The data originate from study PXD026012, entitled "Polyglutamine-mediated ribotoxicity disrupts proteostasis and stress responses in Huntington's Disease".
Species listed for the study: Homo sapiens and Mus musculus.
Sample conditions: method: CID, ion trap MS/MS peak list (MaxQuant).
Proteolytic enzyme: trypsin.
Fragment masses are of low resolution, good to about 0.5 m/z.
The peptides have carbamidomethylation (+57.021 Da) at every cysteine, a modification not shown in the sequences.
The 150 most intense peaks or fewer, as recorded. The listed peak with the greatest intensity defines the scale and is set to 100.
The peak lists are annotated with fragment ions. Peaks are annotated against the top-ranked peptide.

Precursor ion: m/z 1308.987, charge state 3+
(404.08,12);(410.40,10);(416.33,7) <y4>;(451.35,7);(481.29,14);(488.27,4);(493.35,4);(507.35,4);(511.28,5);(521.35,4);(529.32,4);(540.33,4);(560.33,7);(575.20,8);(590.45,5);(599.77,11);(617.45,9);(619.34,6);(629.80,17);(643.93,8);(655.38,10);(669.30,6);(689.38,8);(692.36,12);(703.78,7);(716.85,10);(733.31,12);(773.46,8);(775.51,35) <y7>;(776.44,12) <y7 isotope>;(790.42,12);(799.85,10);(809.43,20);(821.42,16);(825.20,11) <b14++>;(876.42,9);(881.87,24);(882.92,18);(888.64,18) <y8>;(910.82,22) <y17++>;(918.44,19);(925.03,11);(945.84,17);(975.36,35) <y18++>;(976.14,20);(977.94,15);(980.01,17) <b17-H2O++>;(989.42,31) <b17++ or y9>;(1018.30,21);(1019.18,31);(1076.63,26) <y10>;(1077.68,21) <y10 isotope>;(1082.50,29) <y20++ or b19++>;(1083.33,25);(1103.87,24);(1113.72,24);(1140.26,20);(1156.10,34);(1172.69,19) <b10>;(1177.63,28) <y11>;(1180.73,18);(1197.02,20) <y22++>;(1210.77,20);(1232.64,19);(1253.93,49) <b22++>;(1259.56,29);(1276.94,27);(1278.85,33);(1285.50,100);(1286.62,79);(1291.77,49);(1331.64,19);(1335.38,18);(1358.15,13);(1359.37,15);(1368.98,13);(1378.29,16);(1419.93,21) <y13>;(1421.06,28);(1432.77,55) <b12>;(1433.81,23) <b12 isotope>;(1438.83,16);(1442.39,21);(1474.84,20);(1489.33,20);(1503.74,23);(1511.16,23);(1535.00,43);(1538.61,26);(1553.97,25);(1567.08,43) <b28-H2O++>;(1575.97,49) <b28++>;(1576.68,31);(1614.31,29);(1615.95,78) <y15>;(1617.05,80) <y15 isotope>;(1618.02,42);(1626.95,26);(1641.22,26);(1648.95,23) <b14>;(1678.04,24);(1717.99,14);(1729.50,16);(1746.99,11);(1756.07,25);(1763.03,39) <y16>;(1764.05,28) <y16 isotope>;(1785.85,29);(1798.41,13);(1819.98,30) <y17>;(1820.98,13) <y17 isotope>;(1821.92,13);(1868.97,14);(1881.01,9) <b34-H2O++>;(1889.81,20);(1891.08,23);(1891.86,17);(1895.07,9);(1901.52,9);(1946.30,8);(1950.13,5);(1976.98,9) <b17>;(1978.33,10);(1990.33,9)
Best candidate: IAELSEDDQK[+43.0058]IFTDLQSEGFPVIETSTLTEEGVIK
Confidence: moderate, 80%
Alternatives: -
Precursor neutral mass: 3923.939 Da